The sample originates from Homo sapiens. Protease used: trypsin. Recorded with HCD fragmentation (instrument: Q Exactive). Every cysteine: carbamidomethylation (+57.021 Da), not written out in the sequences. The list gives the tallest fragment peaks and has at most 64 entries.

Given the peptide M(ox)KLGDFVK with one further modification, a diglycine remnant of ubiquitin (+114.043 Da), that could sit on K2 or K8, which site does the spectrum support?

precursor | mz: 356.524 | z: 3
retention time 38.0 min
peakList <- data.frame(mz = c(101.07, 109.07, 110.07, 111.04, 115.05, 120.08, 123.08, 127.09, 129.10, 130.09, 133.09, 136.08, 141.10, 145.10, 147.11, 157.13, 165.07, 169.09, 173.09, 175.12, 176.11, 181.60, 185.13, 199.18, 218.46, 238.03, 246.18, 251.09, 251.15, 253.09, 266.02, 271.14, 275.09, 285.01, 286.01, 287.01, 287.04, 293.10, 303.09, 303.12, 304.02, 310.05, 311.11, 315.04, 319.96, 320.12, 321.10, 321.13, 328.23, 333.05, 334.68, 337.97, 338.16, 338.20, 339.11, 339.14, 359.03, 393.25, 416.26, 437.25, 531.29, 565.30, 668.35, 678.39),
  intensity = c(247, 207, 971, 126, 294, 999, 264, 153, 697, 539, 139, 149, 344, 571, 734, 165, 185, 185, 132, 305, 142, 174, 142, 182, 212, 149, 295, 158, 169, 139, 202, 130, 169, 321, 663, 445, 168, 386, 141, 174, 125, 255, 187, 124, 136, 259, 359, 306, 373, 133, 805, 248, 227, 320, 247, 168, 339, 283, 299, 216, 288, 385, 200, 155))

Judged by y1 at 147.11, y2 at 246.18 and y5 at 565.30, the fit is to K2 and not to K8. With the modification at K2, the peptide reads M(ox)K(gg)LGDFVK.

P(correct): 0.99
Interpreted peaks: 120.08 = imm. F, 129.10 = y1-H2O, 130.09 = y1-NH3, 147.11 = y1, 246.18 = y2, 338.16 = b5²⁺, 393.25 = y3, 565.30 = y5, 678.39 = y6